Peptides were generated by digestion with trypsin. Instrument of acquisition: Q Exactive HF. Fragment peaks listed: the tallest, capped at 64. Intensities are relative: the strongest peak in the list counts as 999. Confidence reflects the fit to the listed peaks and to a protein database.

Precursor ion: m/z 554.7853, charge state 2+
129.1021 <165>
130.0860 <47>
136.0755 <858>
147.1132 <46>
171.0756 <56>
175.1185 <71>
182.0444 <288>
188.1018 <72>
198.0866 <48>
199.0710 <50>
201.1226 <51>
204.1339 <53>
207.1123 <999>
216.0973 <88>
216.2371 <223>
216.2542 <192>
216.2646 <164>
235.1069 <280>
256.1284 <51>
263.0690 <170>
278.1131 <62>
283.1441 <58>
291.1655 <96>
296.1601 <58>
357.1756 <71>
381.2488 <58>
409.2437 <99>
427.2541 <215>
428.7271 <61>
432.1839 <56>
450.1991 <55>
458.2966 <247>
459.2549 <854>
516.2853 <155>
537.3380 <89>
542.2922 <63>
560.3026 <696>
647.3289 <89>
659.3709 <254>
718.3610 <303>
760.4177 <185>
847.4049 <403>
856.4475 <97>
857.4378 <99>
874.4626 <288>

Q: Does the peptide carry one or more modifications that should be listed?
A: No, none.

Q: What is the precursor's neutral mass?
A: 1107.556 Da = 2 × (m/z − 1.00728).

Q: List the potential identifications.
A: AYNTVTPASGK
Estimated confidence: firm
Other contenders: none

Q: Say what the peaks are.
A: 147.11 = y1, 204.13 = y2, 291.17 = y3, 459.25 = y5, 560.30 = y6, 659.37 = y7, 760.42 = y8, 874.46 = y9, 235.11 = b2, 450.20 = b4, 129.10 = y1-H2O, 130.09 = y1-NH3, 542.29 = y6-H2O, 856.45 = y9-H2O, 857.44 = y9-NH3, 428.73 = y9-H2O 2+, 432.18 = b4-H2O, 207.11 = a2, 188.10 = int NT-CO, 198.09 = int NT-H2O, 201.12 = int TV, 216.10 = int NT, 256.13 = int PAS, 278.11 = int YN, 357.18 = int TPAS, 136.08 = imm(Y)